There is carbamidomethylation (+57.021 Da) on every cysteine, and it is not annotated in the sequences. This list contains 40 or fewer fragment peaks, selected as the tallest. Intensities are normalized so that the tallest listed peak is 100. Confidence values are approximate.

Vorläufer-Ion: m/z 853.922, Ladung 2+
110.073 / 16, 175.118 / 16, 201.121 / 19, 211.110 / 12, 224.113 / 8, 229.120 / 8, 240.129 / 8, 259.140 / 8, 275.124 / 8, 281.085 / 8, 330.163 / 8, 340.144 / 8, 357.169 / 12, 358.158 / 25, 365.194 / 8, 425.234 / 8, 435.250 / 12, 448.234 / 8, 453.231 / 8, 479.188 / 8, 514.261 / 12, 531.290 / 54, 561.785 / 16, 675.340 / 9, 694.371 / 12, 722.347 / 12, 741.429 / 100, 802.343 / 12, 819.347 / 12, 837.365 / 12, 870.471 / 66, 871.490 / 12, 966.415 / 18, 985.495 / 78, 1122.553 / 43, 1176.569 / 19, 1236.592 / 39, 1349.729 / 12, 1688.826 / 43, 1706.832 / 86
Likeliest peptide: EVELNHDEPLPSATR
Est. probability: 99%
Not ruled out: none in contention
Modifications: none
Molecular formula: C72H115N21O27
Theoretical neutral mass: 1705.8271 Da
Bonds covered: 9 of 14
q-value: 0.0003
Residues whose order the peaks leave open: E1-V2, P9-L10, P11-T14
What each peak is: 110.073 = immonium H; 175.118 = y1; 201.121 = a2; 211.110 = b2-H2O; 229.120 = b2; 259.140 = y2-NH3; 330.163 = a3; 340.144 = b3-H2O; 358.158 = b3; 365.194 = LNH internal; 453.231 = b4-H2O; 479.188 = HDEP internal; 514.261 = y5-NH3; 531.290 = y5; 561.785 = y10 2+; 675.340 = y12 2+; 722.347 = b6; 741.429 = y7; 819.347 = b7-H2O; 837.365 = b7; 870.471 = y8; 966.415 = b8; 985.495 = y9; 1122.553 = y10; 1176.569 = b10; 1236.592 = y11; 1706.832 = precursor

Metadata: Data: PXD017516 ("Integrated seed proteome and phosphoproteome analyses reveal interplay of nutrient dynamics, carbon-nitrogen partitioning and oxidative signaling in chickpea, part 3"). This sample is of Cicer arietinum origin. Sample conditions: material: seed; extract: TiO2 phosphopeptide enrichment. Digested with trypsin. Tandem mass spectra were obtained on TripleTOF 6600.